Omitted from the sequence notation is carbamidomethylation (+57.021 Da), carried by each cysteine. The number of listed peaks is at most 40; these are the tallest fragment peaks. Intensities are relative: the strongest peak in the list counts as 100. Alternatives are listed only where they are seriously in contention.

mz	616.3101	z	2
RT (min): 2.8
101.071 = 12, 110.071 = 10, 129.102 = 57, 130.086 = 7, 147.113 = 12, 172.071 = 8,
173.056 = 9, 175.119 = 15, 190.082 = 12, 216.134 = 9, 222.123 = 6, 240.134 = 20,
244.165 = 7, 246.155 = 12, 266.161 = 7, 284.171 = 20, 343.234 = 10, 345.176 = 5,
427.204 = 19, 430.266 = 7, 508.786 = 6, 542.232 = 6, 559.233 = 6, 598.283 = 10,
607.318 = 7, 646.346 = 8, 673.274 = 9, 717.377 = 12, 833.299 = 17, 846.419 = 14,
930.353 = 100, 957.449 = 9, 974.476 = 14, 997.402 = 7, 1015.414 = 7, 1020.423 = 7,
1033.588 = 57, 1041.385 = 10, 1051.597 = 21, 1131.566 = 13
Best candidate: EKQEASESPVK
Certainty: near certain
Mass error: -2.9 ppm | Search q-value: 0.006
What each peak is:
129.102,y1-H2O
240.134,b2-H2O
974.476,y9
846.419,y8
147.113,y1
717.377,y7
101.071,Q immonium
343.234,y3
957.449,y9-NH3
646.346,y6
430.266,y4
130.086,y1-NH3
Probably mixed in: DGQPCMDHDR/2 at m/z 615.74, with b2 173.056, y1 175.119, y3 427.204, y4 542.232, y5 673.274, y6 833.299, y7 930.353

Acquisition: The peptides come from proteins digested with trypsin. The spectra were recorded on Orbitrap Fusion Lumos.